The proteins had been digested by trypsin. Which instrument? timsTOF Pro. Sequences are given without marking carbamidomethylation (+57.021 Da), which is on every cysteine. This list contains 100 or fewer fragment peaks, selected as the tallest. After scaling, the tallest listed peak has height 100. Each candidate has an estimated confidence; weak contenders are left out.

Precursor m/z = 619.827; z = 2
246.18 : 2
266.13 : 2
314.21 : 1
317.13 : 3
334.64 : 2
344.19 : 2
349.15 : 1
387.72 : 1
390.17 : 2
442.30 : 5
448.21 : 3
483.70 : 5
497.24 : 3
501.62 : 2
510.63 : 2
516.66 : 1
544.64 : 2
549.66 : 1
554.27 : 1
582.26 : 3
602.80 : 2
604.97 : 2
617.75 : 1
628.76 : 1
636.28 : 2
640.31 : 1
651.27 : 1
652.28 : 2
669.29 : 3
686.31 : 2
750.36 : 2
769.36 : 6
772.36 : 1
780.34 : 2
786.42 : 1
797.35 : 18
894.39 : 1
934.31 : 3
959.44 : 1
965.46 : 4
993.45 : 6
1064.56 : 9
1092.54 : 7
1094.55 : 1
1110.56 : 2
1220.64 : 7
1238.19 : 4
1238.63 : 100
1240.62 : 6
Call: [Gln->pyro-Glu]-QRGQESQPVVK (prob. 99%)
PTMs: cyclisation to pyroglutamate on the N-terminus; Calculated monoisotopic mass: 1237.6415 Da; Cleavages seen: 7 of 10; Precursor neutral mass: 1237.639 Da; Order not shown by the fragments: Q1-Q4
Annotation: 246.18 y(2), 390.17 b(7)-H2O²⁺, 442.30 y(4), 497.24 b(9)²⁺, 582.26 b(5), 651.27 b(6)-H2O, 669.29 b(6), 769.36 a(7), 780.34 b(7)-NH3, 786.42 y(7), 797.35 b(7), 894.39 b(8), 1092.54 b(10), 1110.56 y(10)-NH3